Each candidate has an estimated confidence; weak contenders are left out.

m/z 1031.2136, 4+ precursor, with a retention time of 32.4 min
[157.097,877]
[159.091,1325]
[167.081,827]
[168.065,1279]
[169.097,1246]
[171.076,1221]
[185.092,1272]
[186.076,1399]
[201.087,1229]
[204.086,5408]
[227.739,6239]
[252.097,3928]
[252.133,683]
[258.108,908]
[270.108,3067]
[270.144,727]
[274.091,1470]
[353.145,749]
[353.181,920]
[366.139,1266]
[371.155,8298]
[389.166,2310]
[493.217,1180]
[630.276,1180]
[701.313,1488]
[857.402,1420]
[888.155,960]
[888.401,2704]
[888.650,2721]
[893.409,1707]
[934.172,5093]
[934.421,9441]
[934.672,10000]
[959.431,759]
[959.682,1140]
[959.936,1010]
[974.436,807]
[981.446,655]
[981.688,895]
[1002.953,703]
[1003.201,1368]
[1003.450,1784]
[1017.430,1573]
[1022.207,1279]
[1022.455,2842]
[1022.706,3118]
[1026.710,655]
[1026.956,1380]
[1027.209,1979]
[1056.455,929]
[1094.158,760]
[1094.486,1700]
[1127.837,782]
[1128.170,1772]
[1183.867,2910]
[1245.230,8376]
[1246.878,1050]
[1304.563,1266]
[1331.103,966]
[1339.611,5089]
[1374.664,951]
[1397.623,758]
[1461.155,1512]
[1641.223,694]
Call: (+42.01)-ASSTPSPATSSNAGADPNTTNLRPTTYDTWC(+57.02)GVAHGC(+57.02)TR
ID confidence: very likely, 90%
Error: +0.3 ppm | Matched intensity: 47% | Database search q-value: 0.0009 | Neutral mass: 4120.825 Da
Assigned peaks: 493.217 y4 | 630.276 y5 | 701.313 y6 | 857.402 y8 | 1017.430 y9 | 1304.563 y11 | 1339.611 y23++ | 893.409 y23+++ | 1461.155 y26++ | 974.436 y26+++ | 1094.158 y30+++ | 1127.837 y31+++ | 1183.867 y33+++ | 1245.230 y35+++ | 959.431 y36++++ | 1002.953 y38++++ | 201.087 b2 | 389.166 b4 | 1331.103 y23-NH3++ | 270.108 b3-H2O | 371.155 b4-H2O | 1026.710 precursor-H2O++++ | 1026.956 precursor-NH3++++ | 252.133 int(PAT-H2O) | 270.144 int(PAT) | 353.181 int(PSPA) | 159.091 immonium W | 959.682 y36++++ 13C | 959.936 y36++++ 13C2 | 1003.201 y38++++ 13C | 1003.450 y38++++ 13C2 | 1027.209 precursor-NH3++++ 13C | 1094.486 y30+++ 13C | 1128.170 y31+++ 13C

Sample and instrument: Digest: trypsin. Fragmentation mode: HCD.